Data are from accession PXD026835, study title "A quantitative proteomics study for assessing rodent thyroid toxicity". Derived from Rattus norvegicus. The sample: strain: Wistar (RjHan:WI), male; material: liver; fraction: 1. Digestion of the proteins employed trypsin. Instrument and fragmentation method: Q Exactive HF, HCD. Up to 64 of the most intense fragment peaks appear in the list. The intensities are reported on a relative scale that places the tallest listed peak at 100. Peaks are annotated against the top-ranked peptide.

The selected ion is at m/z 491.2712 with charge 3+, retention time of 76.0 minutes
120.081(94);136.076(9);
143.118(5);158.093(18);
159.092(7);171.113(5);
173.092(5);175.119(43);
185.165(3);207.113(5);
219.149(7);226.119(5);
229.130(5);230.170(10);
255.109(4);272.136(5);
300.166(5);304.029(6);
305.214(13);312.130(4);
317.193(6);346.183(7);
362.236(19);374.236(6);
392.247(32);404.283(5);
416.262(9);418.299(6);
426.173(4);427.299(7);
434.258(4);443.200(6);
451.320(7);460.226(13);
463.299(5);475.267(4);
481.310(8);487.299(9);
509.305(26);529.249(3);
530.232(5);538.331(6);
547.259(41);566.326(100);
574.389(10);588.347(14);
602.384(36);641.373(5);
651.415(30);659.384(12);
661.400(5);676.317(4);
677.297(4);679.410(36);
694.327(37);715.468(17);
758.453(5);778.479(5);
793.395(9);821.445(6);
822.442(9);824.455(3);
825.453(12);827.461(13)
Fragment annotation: 120.08: imm. F, 143.12: int(GI-28), 158.09: y(1)-17, 171.11: int(GI), 175.12: y(1), 272.14: y(2)-17, 305.21: whole tag, 346.18: y(3), 362.24: b(1), 443.20: y(4)-17, 460.23: y(4), 481.31: a(2), 509.31: b(2), 529.25: y(5)-18, 530.23: y(5)-17, 538.33: a(3), 547.26: y(5), 566.33: b(3), 651.42: a(4), 661.40: b(4)-18, 676.32: y(6)-18, 677.30: y(6)-17, 679.41: b(4), 694.33: y(6), 778.48: b(5), 793.40: y(7)
Candidates:
1. (+304.21)-GFGIVFSNGNR: very strong, 99%
Formula: C60[13C]7H103N17[15N]2O18; Calculated monoisotopic mass: 1470.7904 Da; Precursor error: +0.9 ppm; Share of listed intensity explained: 63%; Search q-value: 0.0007; Observed mass: 1470.792 Da; Residues whose order the peaks leave open: G9-N10